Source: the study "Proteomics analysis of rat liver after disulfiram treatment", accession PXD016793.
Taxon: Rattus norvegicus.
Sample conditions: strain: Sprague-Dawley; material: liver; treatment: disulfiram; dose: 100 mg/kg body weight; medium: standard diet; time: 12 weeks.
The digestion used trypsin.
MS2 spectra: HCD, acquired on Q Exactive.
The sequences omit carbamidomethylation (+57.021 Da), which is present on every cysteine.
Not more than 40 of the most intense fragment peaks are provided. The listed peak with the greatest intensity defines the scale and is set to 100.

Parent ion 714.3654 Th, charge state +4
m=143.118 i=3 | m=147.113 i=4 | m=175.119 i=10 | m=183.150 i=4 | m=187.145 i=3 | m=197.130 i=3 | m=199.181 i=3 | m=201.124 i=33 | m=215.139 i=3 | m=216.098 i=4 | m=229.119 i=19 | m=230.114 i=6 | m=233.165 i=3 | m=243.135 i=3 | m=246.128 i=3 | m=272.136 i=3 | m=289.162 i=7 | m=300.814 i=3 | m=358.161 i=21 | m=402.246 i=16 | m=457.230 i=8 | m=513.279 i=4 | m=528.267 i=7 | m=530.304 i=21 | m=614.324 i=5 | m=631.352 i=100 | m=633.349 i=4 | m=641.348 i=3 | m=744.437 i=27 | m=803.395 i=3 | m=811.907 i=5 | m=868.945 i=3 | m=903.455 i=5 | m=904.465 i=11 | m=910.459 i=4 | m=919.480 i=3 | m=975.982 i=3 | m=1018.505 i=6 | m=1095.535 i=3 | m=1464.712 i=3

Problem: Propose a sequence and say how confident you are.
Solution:
1. DLEVALTHKDDNISALTNCITQLNR | almost certain

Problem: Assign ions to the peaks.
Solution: y1 at 175.119, y2 at 289.162, y3 at 402.246, y4 at 530.304, y5 at 631.352, y6 at 744.437, y7 at 904.465, y8 at 1018.505, b2 at 229.119, b3 at 358.161, b4 at 457.230, b5 at 528.267, b6 at 641.348, b15^2 at 811.907, y2-NH3 at 272.136, y4-NH3 at 513.279, y5-NH3 at 614.324, b15-NH3^2 at 803.395, b17-NH3^2 at 910.459, a2 at 201.124, internal LT-CO at 187.145, internal LT-H2O at 197.130, internal LT at 215.139, internal TN at 216.098, internal TQ at 230.114, internal LE at 243.135

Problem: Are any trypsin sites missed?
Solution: missed=1; after K9.

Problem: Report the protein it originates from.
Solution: MIA SH3 domain ER export factor 3 (Mia3, A0ABK0LMS4), residues 1456 to 1480.